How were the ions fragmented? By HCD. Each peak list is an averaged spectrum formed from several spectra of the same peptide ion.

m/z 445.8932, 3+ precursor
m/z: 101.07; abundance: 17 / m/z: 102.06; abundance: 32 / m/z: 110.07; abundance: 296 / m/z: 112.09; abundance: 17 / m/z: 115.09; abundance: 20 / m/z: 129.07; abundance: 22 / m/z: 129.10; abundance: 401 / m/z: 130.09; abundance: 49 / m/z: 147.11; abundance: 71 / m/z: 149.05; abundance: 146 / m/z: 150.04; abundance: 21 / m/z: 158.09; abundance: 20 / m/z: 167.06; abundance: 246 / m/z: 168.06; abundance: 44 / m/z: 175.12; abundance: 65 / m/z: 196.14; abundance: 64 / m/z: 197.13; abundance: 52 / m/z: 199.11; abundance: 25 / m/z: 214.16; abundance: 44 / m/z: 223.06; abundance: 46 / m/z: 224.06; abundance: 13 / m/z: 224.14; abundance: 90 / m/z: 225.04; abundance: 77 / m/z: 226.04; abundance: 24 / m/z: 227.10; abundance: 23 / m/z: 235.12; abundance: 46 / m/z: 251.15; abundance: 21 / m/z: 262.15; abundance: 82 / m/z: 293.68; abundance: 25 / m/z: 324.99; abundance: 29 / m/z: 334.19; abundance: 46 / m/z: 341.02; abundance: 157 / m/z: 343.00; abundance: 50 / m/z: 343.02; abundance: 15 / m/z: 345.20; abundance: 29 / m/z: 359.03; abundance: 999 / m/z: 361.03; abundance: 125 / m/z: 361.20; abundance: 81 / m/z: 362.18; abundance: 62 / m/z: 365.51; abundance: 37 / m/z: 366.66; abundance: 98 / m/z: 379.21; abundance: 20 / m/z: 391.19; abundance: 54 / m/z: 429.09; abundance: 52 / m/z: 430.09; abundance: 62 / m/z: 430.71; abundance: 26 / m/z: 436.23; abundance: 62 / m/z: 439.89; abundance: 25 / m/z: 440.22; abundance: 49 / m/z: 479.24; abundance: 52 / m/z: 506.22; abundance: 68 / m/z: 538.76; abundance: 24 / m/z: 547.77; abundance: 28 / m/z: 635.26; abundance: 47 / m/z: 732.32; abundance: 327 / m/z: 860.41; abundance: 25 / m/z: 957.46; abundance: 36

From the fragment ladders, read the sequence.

The precursor at m/z 445.8932, charge 3+, has a neutral mass of 1334.658 Da.

y series, C-terminal end first, starting from the mass of water plus a proton (19.018):
y1 175.12: +156.10 = R
y2 262.15: +87.03 = S
y3 391.19: +129.04 = E
y4 506.22: +115.03 = D
y5 635.26: +129.04 = E
y6 732.32: +97.06 = P
y7 860.41: +128.09 = K
y8 957.46: +97.05 = P
Between the last y ion and the whole peptide (MH+): 378.21 = an open gap

Putting the steps together: [gap 378.21]PKPEDESR. This is not a full sequence.

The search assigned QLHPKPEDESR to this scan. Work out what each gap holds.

QLH weighs 378.202, for the gap of 378.21.
The peptide's calculated mass is 1334.658 Da.

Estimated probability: 99%
What each peak is: {"a1": 101.07, "Imm-E": 102.06, "Imm-H": 110.07, "Imm-R-NH3": 112.09, "y1-NH3": 158.09, "y1": 175.12, "a2": 214.16, "b2-H2O": 224.14, "y2": 262.15, "b5-H2O++": 293.68, "b3-H2O": 361.20, "b3-NH3": 362.18, "y9+++": 365.51, "y6++": 366.66, "b3": 379.21, "y3": 391.19, "y7++": 430.71, "parent-H2O+++": 439.89, "parent-NH3+++": 440.22, "y8++": 479.24, "y4": 506.22, "y9-H2O++": 538.76, "y9++": 547.77, "y5": 635.26, "y6": 732.32, "y7": 860.41, "y8": 957.46}